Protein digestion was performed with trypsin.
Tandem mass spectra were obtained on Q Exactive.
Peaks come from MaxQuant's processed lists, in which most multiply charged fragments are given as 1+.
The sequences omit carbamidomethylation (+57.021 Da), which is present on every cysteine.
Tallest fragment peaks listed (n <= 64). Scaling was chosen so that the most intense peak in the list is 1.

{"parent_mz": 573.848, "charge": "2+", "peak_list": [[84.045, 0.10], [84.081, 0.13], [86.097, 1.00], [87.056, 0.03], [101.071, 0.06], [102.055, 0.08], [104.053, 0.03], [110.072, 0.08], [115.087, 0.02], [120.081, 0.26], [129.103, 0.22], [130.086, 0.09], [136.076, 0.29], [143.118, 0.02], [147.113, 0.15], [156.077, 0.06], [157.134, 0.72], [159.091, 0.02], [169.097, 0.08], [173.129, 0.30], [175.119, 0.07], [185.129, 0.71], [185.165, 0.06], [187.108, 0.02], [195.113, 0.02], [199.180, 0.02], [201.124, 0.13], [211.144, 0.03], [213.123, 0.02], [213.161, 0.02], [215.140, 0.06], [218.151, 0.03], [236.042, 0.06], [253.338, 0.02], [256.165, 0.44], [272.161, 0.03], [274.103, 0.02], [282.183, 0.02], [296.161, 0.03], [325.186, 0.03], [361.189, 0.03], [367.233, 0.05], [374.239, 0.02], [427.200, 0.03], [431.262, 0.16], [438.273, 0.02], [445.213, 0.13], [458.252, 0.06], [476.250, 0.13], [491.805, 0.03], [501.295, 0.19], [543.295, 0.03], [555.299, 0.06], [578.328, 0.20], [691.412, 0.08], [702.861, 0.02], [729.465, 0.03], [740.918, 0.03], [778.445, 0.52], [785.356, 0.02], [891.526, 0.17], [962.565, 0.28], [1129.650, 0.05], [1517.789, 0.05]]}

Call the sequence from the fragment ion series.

Charge 2+ and m/z 573.848 put the neutral mass of the precursor at 1145.681 Da.

y ions in order from the C-terminus, measured from water plus a proton (19.018):
y1 147.113: +128.095 = K
y2 218.151: +71.038 = A
y 374.239: +156.088 = a gap that could be R, or G + V
y 431.262: +57.023 = G
y 578.328: +147.066 = F
y 691.412: +113.084 = L/I
y 778.445: +87.033 = S
y 891.526: +113.081 = L/I
y 962.565: +71.039 = A
Last y -> MH+ (whole peptide): 184.12 = a gap that could be A + L/I

The b ladder begins at 1.007 (a proton) and is read from the N-terminus:
b2 185.129: +184.122 = a gap that could be A + L/I
b3 256.165: +71.036 = A

These steps get as far as {184.122}ALSLFG{156.088}AK, leaving the gaps open. Leu and Ile weigh the same, so both are written L.

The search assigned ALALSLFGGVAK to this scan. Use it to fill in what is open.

The gap of 184.122 is AL, calculated 184.121.
The gap of 156.088 is GV, calculated 156.090.
The whole peptide comes to 1145.681 Da, against 1145.681 measured.

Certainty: 99%
Matched peaks: 147.113 y1+, 218.151 y2+, 374.239 y4+, 431.262 y5+, 578.328 y6+, 691.412 y7+, 778.445 y8+, 891.526 y9+, 962.565 y10+, 185.129 b2+, 256.165 b3+, 129.103 y1-H2O+, 130.086 y1-NH3+, 201.124 y2-NH3+, 438.273 b5-H2O+, 157.134 a2+, 272.161 int ALS, 361.189 int FGGV, 84.081 immonium K-NH3, 86.097 immonium L/I, 120.081 immonium F